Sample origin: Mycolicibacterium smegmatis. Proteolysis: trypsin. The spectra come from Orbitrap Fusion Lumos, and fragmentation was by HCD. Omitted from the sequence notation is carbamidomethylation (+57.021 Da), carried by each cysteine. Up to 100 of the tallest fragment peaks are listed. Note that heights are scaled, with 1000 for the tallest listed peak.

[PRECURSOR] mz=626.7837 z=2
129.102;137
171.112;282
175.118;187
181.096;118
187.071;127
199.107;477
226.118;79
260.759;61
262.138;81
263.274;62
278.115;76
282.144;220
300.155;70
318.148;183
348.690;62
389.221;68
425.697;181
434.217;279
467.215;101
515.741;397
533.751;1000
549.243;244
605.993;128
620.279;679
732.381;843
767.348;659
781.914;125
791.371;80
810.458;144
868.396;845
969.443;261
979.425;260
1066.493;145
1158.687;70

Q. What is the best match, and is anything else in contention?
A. ADPTTFADQMR, high

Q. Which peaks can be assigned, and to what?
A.
175.118	y1
434.217	y3
549.243	y4
620.279	y5
767.348	y6
868.396	y7
969.443	y8
1066.493	y9
533.751	y9^2+
187.071	b2
425.697	y7-H2O^2+
171.112	int. PT-CO
181.096	int. PT-H2O
199.107	int. PT
282.144	int. PTT-H2O
300.155	int. PTT

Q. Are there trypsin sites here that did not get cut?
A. None present.

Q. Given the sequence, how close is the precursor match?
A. Theoretical m/z 626.7850; mass error -2.0 ppm.

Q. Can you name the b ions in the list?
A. b2.

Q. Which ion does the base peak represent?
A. The ion at m/z 533.751 is y9^2+, corresponding to the last 9 residues (PTTFADQMR), charge 2+.